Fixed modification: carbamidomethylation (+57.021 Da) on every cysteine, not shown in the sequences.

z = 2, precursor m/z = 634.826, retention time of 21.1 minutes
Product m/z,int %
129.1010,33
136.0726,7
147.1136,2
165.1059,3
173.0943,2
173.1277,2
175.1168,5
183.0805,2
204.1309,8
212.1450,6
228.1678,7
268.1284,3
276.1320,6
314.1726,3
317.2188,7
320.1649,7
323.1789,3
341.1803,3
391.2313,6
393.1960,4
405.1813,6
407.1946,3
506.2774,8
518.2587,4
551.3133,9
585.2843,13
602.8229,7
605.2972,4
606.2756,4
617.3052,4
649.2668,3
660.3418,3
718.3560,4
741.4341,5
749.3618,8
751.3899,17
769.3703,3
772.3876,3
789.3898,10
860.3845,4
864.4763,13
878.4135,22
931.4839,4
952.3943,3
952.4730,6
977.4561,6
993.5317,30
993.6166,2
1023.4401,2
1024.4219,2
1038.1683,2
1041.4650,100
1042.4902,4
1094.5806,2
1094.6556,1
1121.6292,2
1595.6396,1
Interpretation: M[Oxidation]KELAEAYLGK
Match confidence: 45%
Alternatives: M[Oxidation]KEIAEAYLGK (prob. 45%)
I/L variants: identical fragment masses.
Neutral mass: 1267.637 Da
Identified fragments (first sequence): 129.10 = y1-H2O | 147.11 = y1 | 204.13 = y2 | 314.17 = internal-ELA | 317.22 = y3 | 341.18 = b3-CH4SO | 405.18 = b3 | 518.26 = b4 | 551.31 = y5 | 718.36 = b6 | 751.39 = y7 | 789.39 = b7 | 864.48 = y8 | 993.53 = y9 | 1121.63 = y10

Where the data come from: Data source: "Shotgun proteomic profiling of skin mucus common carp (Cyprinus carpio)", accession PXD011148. Organism: Cyprinus carpio. Experimental condition: material: skin mucus; treatment: Ichthyophthirius multifiliis exposure by cohabitation; time: 1 day post-exposure; group: exposed 1 day. enzyme=trypsin. The mass spectrometer used for acquisition was TripleTOF 5600.